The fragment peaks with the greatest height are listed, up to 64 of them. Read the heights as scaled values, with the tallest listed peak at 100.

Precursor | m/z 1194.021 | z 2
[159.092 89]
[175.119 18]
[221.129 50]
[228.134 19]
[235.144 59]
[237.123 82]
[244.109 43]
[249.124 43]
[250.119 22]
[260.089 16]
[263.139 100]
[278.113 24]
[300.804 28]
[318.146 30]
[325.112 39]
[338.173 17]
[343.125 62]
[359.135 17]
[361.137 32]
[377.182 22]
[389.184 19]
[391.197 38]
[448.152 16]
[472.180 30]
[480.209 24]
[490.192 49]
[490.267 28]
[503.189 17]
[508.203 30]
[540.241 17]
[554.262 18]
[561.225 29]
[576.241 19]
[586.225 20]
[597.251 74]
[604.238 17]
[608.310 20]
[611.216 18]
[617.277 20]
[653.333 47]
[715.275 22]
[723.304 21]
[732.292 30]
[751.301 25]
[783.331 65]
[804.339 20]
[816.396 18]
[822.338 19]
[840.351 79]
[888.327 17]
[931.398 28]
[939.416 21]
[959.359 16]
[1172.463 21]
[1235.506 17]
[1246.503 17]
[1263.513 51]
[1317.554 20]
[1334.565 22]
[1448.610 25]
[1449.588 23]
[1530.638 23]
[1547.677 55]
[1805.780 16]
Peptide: VYINYYDM[Oxidation]NAANVGWN[Deamidated]GSTFA [good, 95%]
PTMs: oxidation on M8 and deamidation on N16
Molecular formula: C108H147N25O35S
Theoretical neutral mass: 2386.0212 Da
Matched intensity: 61%
Bond coverage: 12 of 20
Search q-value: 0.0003
Neutral mass: 2386.027 Da
Order not shown by the fragments: V1-Y2, I3-N4, D7-A10, N16-S18, F20-A21
Ions assigned:
W immonium: 159.092
internal TF-CO: 221.129
internal IN: 228.134
a(2): 235.144
y(2): 237.123
internal GW: 244.109
internal TF: 249.124
internal NY-CO: 250.119
internal N[Deamidated]GS: 260.089
b(2): 263.139
internal NY: 278.113
y(3): 338.173
internal GWN[Deamidated]: 359.135
internal N[Deamidated]GST: 361.137
internal YIN: 391.197
internal DM[Oxidation]NA: 448.152
b(4): 490.267
internal YINY: 554.262
y(6): 597.251
b(5): 653.333
y(7): 783.331
b(6): 816.396
y(8)-H2O: 822.338
y(8): 840.351
y(9): 939.416
b(10)-NH3: 1246.503
b(10): 1263.513
b(11)-NH3: 1317.554
b(11): 1334.565
b(12): 1448.610
b(13)-NH3: 1530.638
b(13): 1547.677

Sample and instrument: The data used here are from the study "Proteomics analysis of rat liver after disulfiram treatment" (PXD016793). Species: Rattus norvegicus. Sample conditions: strain: Sprague-Dawley; material: liver; treatment: disulfiram; dose: 100 mg/kg body weight; medium: standard diet; time: 12 weeks. Enzymatic digestion was performed using trypsin. MS instrument: Q Exactive | fragmentation: HCD.